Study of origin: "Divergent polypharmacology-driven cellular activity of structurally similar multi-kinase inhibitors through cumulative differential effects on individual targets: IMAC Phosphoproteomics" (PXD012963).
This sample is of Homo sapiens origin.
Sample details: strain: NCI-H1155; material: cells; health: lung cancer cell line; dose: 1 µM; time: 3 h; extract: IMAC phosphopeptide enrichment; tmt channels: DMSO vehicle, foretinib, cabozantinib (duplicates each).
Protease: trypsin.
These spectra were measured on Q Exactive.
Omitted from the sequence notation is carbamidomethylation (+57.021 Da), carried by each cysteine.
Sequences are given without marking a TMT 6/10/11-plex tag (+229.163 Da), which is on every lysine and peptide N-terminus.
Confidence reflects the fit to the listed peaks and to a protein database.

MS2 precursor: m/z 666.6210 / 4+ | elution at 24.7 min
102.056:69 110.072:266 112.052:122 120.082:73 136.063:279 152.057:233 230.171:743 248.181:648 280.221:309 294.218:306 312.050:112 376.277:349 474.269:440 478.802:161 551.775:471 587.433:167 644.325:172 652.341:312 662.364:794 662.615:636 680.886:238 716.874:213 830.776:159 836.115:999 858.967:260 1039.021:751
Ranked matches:
1. KPGQSFQEQVEHYRDK 90%
Chemical formula: C110[13C]12H190N29[15N]3O34
Theoretical neutral mass: 2662.4436 Da
Precursor mass error: +4.2 ppm
Intensity explained: 59%
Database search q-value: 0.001
Protein match: U2 snRNP-associated SURP motif-containing protein (U2SURP, O15042)
Residues: 866-881
Protein's organism: Homo sapiens
Precursor neutral mass: 2662.455 Da
What each peak is: 102.056 immonium E; 110.072 immonium H; 120.082 immonium F; 230.171 cleaved tag; 294.218 b1++; 376.277 y1+; 474.269 y5++; 478.802 b5++; 587.433 b1+; 662.364 precursor-NH3++++; 662.615 precursor-NH3++++ 13C; 680.886 b8++; 716.874 y9++; 858.967 b11++; 1039.021 y15++